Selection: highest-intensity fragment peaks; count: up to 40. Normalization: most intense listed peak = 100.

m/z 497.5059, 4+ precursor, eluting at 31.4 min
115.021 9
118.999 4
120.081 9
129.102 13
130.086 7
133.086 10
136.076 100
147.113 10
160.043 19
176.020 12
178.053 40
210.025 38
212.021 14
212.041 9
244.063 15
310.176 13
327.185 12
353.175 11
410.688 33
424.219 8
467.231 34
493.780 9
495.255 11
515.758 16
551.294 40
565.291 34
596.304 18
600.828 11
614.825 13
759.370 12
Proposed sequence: DNRYRDLPVVYTANYK, probability 99%
Mods: none | Elemental formula: C89H135N25O27 | Calculated monoisotopic mass: 1985.9959 Da | Precursor mass error: -0.7 ppm | Explained intensity: 57% | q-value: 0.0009 | Order taken from the database: D1-R5
Explained peaks:
  147.113 y_1+ +K
  310.176 y_2+ +Y
  424.219 y_3+ +N
  495.255 y_4+ +A
  596.304 y_5+ +T
  759.370 y_6+ +Y
  353.175 b_5++
  410.688 b_6++ +D
  467.231 b_7++ +L
  515.758 b_8++ +P
  565.291 b_9++ +V
  614.825 b_10++ +V
  129.102 y_1-H2O+
  130.086 y_1-NH3+
  136.076 imm. Y

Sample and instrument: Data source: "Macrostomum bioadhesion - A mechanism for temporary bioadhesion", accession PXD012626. Organism: Macrostomum lignano. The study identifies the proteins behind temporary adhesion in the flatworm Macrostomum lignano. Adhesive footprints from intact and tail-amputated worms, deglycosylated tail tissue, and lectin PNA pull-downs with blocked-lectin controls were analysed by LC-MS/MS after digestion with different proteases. Conditions of this sample: strain: DV1; material: adhesive footprints. Digestion was done with trypsin. How were the spectra acquired? On Q Exactive, using HCD.